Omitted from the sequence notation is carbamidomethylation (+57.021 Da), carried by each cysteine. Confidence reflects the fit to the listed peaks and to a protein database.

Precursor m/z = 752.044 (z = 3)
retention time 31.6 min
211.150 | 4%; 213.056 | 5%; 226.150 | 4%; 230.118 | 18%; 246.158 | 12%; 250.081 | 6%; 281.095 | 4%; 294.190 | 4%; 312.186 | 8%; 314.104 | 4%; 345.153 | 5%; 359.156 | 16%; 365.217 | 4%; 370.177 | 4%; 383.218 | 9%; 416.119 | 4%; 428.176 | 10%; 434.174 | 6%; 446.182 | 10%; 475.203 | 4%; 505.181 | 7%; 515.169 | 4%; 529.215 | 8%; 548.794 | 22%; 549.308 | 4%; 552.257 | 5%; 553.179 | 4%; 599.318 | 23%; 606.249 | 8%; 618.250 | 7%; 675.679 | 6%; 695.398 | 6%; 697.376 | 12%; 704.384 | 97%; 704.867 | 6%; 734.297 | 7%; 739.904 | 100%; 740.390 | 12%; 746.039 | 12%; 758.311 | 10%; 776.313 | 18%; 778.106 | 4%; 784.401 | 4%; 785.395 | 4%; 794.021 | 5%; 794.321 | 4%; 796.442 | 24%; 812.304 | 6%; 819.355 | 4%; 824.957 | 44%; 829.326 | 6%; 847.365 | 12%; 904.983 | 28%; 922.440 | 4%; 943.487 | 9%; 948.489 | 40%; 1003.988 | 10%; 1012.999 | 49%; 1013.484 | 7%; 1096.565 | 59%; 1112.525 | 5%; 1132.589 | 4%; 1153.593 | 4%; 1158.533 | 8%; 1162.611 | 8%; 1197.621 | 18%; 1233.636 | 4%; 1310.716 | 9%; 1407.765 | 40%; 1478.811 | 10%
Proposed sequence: TQESCGIAPLTPSQSPKPEAR, probability 99%
Modified residues: only the fixed ones
Formula: C94H156N28O34S
Theoretical neutral mass: 2253.1059 Da
Intensity explained: 74%
Protein's organism: Mus musculus
Observed mass: 2253.110 Da
Residues whose order the peaks leave open: T1-Q2, P12-E19, A20-R21
Peak annotations:
246.16 → y2
1096.57 → y10
548.79 → y10 2+
1197.62 → y11
599.32 → y11 2+
1310.72 → y12
1407.77 → y13
704.38 → y13 2+
1478.81 → y14
739.90 → y14 2+
796.44 → y15 2+
824.96 → y16 2+
904.98 → y17 2+
948.49 → y18 2+
1013.00 → y19 2+
675.68 → y19 3+
230.12 → b2
359.16 → b3
446.18 → b4
776.31 → b7
847.37 → b8
1158.53 → b11
1003.99 → y19-H2O 2+
428.18 → b4-H2O
758.31 → b7-H2O
746.04 → parent-H2O 3+

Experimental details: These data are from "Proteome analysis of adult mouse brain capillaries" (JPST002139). The sample under study is from Mus musculus. The study sets up a method to isolate brain capillaries from a single mouse brain for proteomic analysis of the blood-brain barrier. This deposit holds the adult mouse data: brain capillary fractions and whole brain lysates, later compared with neonatal capillary fractions. The proteins underwent trypsin digestion. What were the spectra measured on? TripleTOF 5600.